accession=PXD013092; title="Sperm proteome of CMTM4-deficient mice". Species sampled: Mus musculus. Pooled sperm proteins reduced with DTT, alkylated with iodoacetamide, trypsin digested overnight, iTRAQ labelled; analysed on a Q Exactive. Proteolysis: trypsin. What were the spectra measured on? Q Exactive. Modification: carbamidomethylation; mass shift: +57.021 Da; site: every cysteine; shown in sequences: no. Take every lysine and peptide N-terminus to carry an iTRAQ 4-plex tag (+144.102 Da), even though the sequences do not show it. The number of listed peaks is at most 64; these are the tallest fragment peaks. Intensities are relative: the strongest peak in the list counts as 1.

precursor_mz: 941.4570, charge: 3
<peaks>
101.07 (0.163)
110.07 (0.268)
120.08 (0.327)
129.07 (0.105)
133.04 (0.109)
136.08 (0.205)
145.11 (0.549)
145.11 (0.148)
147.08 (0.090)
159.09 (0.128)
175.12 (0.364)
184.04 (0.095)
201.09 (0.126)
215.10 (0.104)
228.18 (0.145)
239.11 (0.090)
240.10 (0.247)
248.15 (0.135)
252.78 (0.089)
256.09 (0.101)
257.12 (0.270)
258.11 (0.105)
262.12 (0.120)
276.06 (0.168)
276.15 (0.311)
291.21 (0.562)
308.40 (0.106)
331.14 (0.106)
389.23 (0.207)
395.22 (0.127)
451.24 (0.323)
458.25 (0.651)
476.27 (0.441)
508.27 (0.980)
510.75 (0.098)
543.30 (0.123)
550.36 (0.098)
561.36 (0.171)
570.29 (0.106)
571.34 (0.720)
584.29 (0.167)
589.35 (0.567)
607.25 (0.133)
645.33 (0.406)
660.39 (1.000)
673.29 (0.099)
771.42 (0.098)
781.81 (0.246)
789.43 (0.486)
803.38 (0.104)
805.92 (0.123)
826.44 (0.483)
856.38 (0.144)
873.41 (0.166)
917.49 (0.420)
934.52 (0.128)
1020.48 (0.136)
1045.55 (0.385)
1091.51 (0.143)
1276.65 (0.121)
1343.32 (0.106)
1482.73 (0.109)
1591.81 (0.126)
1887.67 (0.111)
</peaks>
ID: MLSLAEQQLVDCAQAFNNHGCK
Posterior probability: 99%
Could also be: -
Mods: only the fixed ones
Molecular formula: C113[13C]6H192N34[15N]2O37S3
Theoretical neutral mass: 2821.3553 Da
Matched intensity: 72%
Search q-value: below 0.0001
Organism: Mus musculus
Observed mass: 2821.349 Da
Assignments: 660.39 [b5] | 508.27 [y3] | 571.34 [b4-H2O] | 458.25 [b3-H2O] | 589.35 [b4] | 291.21 [y1] | 145.11 [intact tag] | 789.43 [b6] | 476.27 [b3] | 917.49 [b7] | 645.33 [y4] | 1045.55 [b8] | 120.08 [immonium F] | 451.24 [y2] | 276.15 [b1] | 257.12 [QQ internal] | 110.07 [immonium H] | 240.10 [EQ-H2O internal] | 389.23 [b2] | 561.36 [a4] | 276.06 [DC internal] | 873.41 [y6] | 101.07 [immonium Q] | 856.38 [y6-NH3] | 1091.51 [y8] | 1020.48 [y7] | 248.15 [a1] | 201.09 [AE internal] | 262.12 [FN internal] | 133.04 [immonium C(cam)] | 258.11 [EQ internal] | 215.10 [VD internal] | 510.75 [y7^2] | 771.42 [b6-H2O]